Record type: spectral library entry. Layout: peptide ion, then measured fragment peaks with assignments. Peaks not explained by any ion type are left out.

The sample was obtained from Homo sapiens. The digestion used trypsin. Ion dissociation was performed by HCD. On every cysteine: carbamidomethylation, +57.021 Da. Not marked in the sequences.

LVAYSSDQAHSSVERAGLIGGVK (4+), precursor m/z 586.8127
101.071 7 (Q immonium)
110.071 14 (H immonium)
129.102 29 (y1-H2O)
130.086 17 (y1-NH3)
136.076 62 (Y immonium)
143.118 6 (VA-CO internal)
147.113 34 (y1)
171.113 5 (VA internal)
185.165 100 (a2)
207.113 51 (AY-CO internal)
213.160 45 (b2)
235.106 20 (AY internal)
244.092 12 (DQ internal)
284.198 8 (b3)
322.140 5 (AYS internal)
360.223 8 (y4)
604.317 18 (y18(3+))
633.328 40 (y19(3+))
636.867 19 (y13(2+))
687.684 25 (y20(3+))
705.396 28 (y14(2+))
711.362 24 (y21(3+))
740.916 14 (y15(2+))
741.421 17 (y15(2+) iso1)
796.425 6 (y16-NH3(2+))
804.940 11 (y16(2+))
862.455 9 (y17(2+))
862.955 13 (y17(2+) iso1)
897.463 8 (y18-NH3(2+))
905.973 19 (y18(2+))
940.481 5 (y19-H2O(2+))
949.489 42 (y19(2+))
1031.020 5 (y20(2+))
1031.517 8 (y20(2+) iso1)
1272.717 5 (y13)
Chance of being right: 0.99

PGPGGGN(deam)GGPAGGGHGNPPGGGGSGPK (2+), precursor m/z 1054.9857
155.084 4 (b2)
244.169 3 (y2)
269.128 2 (GNP internal)
301.192 5 (y3)
366.184 1 (b5)
384.157 7 (PGGGN(deam) internal)
388.225 4 (y4)
405.193 1 (b6-H2O)
445.248 5 (y5)
502.271 6 (y6)
510.235 1 (a7)
520.221 4 (b7-H2O)
538.234 72 (b7)
559.293 7 (y7)
577.246 2 (b8-H2O)
616.317 7 (y8)
634.268 4 (b9-H2O)
652.278 3 (b9)
713.368 16 (y9)
786.383 5 (y20(2+))
792.410 7 (y10-H2O)
802.353 1 (b11-H2O)
810.423 100 (y10)
820.371 5 (b11)
877.386 3 (b12)
924.468 5 (y11)
933.417 1 (b25(2+))
977.957 10 (y25(2+))
981.490 15 (y12)
991.441 5 (b14)
1006.467 3 (y26(2+))
1045.991 13 (prec-H2O(2+))
1046.489 22 (prec-NH3(2+))
1118.549 4 (y13)
1128.494 9 (b15)
1175.565 3 (y14)
1185.523 5 (b16)
1232.588 3 (y15)
1281.557 3 (b17-H2O)
1282.557 4 (b17-H2O iso1)
1289.614 6 (y16)
1299.567 46 (b17)
1396.611 5 (b18)
1457.709 5 (y18)
1514.746 3 (y19)
1554.740 1 (y20-NH3)
1571.752 33 (y20)
Chance of being right: 0.99